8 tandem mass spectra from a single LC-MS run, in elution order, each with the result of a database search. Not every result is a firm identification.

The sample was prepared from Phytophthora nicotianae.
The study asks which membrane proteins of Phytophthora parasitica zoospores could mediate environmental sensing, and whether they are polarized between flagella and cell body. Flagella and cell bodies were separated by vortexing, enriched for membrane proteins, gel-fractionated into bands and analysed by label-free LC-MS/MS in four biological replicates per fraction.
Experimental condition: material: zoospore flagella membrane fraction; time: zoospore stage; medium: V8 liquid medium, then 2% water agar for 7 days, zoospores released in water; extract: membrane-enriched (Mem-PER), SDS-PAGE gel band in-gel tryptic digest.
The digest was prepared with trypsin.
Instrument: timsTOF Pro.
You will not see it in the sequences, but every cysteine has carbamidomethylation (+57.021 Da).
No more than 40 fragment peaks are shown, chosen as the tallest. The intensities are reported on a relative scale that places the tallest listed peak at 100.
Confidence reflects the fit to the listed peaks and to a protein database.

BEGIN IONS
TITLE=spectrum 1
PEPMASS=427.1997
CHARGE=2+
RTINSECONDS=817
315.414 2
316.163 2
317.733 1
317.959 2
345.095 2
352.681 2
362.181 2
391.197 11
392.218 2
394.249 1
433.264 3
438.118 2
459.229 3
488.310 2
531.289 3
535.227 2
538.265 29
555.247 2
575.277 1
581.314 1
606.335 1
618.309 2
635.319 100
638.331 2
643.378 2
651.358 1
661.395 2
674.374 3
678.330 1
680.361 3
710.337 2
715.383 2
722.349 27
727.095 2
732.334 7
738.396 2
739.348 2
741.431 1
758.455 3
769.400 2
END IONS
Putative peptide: MSPFTDR - 0.70
Explained peaks:
391.197  y3
538.265  y4
635.319  y5
722.349  y6

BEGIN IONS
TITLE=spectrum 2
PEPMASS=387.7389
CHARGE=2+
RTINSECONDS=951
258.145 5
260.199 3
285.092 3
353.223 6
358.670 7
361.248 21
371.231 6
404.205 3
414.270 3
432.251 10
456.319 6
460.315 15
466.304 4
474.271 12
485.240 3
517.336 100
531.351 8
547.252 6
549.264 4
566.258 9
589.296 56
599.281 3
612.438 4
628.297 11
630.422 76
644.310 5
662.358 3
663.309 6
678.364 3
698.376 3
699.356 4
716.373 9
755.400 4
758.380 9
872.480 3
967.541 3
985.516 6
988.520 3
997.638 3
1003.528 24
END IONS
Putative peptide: GSLGVTLK - 0.85
Explained peaks:
258.145  b3
260.199  y2
361.248  y3
371.231  LGVT internal
460.315  y4
517.336  y5
630.422  y6

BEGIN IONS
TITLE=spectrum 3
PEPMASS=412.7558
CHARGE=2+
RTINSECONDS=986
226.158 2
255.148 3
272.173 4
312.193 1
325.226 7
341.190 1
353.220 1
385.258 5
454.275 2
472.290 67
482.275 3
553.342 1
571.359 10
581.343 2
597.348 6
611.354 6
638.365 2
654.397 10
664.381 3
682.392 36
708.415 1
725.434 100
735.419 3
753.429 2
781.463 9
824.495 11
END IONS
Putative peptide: (pyro)-QIKSIPR - 0.40
Explained peaks:
255.148  y2-NH3
272.173  y2
325.226  a3
353.220  b3
385.258  y3
454.275  y4-H2O
472.290  y4
553.342  b5

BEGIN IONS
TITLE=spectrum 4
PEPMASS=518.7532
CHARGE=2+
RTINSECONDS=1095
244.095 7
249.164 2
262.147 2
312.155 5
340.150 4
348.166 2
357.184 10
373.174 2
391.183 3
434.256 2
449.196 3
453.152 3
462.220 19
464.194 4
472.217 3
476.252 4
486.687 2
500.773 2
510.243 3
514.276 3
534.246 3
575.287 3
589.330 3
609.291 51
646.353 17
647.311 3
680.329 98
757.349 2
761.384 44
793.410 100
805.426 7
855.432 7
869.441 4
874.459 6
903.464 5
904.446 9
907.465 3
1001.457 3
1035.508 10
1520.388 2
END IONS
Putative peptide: DQLAFAEDK - 0.95
Explained peaks:
244.095  b2
340.150  b3-NH3
357.184  b3
373.174  y3-H2O
391.183  y3
462.220  y4
510.243  p-NH3++
575.287  b5
609.291  y5
680.329  y6
757.349  b7-H2O
793.410  y7
903.464  y8-H2O
904.446  y8-NH3

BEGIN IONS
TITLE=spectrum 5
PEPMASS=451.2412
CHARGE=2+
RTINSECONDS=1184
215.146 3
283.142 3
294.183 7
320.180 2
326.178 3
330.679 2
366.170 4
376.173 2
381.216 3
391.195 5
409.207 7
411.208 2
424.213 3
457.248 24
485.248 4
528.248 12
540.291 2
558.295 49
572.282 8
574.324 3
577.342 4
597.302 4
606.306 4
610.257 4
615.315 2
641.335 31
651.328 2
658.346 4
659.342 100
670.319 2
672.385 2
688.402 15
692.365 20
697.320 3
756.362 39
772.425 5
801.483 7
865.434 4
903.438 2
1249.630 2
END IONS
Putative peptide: EITTYFK - 0.95
Explained peaks:
294.183  y2
366.170  TTY internal
457.248  y3
540.291  y4-H2O
558.295  y4
641.335  y5-H2O
659.342  y5
772.425  y6

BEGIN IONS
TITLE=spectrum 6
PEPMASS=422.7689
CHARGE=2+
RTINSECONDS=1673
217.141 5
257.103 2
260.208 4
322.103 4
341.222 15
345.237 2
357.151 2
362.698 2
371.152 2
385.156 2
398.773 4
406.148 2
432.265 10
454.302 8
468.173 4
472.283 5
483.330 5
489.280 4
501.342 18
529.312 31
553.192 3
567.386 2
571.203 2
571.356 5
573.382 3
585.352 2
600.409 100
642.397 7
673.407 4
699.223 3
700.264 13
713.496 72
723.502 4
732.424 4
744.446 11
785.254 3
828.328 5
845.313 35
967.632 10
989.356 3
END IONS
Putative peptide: MLVQLIK - 0.60
Explained peaks:
217.141  a2
454.302  LVQL internal
483.330  y4-H2O
501.342  y4
585.352  b5
600.409  y5
713.496  y6

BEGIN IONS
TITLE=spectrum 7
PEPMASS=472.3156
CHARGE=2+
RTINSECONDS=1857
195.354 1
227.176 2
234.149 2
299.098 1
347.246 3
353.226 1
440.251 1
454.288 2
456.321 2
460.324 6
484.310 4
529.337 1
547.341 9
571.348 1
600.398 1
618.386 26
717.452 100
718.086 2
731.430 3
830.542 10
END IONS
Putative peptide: LIVASLLSK - 0.95
Explained peaks:
227.176  b2
234.149  y2
456.321  a5
484.310  b5
529.337  y5-H2O
547.341  y5
618.386  y6
717.452  y7
830.542  y8

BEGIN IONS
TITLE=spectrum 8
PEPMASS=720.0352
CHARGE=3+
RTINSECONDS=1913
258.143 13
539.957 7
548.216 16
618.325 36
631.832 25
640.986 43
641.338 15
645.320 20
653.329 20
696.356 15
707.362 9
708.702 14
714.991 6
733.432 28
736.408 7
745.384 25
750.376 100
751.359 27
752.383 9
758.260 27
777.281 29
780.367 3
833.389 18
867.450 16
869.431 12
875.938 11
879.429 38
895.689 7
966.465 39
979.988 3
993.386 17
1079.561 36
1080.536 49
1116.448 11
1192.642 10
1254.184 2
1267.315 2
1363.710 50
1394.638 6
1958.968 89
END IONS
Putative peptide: SLGDAVAHTAGVLSEPEFTTR - 0.90
Explained peaks:
258.143  b3
618.325  y11++
645.320  y12-NH3++
653.329  y5
750.376  y6
751.359  b8
879.429  y7
966.465  y8
1079.561  b12
1192.642  b13